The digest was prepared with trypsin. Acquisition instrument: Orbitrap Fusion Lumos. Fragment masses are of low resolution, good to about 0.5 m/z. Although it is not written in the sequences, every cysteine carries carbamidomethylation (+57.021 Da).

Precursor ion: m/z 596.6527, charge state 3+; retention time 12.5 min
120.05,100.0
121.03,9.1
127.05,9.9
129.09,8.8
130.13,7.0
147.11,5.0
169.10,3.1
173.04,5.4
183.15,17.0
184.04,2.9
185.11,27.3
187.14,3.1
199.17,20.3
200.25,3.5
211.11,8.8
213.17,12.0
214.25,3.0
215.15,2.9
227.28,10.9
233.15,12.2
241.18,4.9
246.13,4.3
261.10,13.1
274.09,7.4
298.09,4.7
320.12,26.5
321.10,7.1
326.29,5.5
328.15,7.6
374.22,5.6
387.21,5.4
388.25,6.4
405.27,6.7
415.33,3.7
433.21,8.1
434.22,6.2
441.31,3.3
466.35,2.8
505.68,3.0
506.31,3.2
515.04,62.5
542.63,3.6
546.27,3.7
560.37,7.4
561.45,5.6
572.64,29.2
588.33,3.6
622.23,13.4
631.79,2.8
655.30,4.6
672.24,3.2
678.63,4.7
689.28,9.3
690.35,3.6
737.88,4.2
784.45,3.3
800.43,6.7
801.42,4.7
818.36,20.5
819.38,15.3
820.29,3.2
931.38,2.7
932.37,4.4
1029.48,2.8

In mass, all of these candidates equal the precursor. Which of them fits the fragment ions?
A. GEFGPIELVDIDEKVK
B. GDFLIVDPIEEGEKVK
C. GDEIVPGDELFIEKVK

Which one? B, GDFLIVDPIEEGEKVK. Counting the matched b and y ions gives 5 for A, 16 for B and 6 for C.

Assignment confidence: 0.99
Assigned peaks: {"y(1)+ +K": 147.11, "y(2)+ +V": 246.13, "y(3)+ +K": 374.22, "y(5)+ +GE": 560.37, "y(6)+ +E": 689.28, "y(7)+ +E": 818.36, "y(8)++ +I": 466.35, "y(9)++ +P": 515.04, "y(10)++ +D": 572.64, "y(11)++ +V": 622.23, "b(2)+ +GD": 173.04, "b(3)+ +F": 320.12, "b(4)+ +L": 433.21, "b(5)+ +I": 546.27, "y(1)-H2O+": 129.09, "y(7)-H2O+": 800.43, "immonium F": 120.05, "y(6)+ iso1": 690.35}